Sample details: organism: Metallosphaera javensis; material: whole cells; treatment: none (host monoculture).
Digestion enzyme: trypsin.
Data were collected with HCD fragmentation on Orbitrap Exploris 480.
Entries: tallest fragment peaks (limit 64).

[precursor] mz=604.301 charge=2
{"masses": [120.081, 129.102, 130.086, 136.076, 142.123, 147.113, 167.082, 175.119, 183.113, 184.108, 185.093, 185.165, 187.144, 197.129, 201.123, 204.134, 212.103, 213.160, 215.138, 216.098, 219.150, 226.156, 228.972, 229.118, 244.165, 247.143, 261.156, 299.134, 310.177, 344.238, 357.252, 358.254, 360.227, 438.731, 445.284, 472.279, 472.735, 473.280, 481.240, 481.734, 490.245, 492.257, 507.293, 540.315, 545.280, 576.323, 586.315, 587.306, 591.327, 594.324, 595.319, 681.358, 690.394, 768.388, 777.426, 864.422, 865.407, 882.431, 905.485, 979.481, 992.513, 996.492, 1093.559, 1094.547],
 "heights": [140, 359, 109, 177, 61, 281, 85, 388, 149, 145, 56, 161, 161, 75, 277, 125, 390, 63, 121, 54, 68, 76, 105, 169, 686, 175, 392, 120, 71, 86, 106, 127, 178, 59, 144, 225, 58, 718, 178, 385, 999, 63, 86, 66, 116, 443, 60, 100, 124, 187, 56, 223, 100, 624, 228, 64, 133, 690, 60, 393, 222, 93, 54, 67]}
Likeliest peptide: LDPNSSAYVGGK
Est. probability: 0.55
Other candidates: LDPNSSSFVGGK (prob. 0.35)
Peak labels, taking the likeliest candidate: y1-H2O (129.10), y1-NH3 (130.09), immonium Y (136.08), y1 (147.11), internal PN-CO (184.11), a2 (201.12), y2 (204.13), internal PN (212.10), b2 (229.12), y3 (261.16), internal PNS (299.13), y4 (360.23), y10-H2O^2 (481.24), y10-NH3^2 (481.73), y10^2 (490.25), y6 (594.32), y7 (681.36), y8 (768.39), y9-H2O (864.42), y9-NH3 (865.41), y9 (882.43), y10 (979.48)